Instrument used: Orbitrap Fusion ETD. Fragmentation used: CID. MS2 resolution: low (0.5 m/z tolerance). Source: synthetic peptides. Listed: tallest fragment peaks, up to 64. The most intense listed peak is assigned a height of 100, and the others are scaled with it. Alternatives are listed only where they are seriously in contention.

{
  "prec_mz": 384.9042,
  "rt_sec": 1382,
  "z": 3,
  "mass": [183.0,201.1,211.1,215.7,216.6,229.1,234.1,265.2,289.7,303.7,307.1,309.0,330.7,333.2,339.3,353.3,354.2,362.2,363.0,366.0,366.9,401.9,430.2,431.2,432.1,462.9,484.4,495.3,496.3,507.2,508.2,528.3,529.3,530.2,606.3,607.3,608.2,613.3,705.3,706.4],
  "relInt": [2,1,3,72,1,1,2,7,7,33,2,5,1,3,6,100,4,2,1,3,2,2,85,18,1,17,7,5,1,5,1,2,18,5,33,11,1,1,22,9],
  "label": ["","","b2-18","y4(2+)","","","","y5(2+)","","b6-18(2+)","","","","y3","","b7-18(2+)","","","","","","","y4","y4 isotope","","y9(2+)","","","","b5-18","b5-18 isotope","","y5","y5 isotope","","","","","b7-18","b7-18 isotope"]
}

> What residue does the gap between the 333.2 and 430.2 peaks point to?
The gap equals 97.0 and corresponds to proline (P), which has a residue mass of 97.1.

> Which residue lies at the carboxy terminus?
Lysine (K).

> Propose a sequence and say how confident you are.
#1 EVPKAVVPVSK (99%)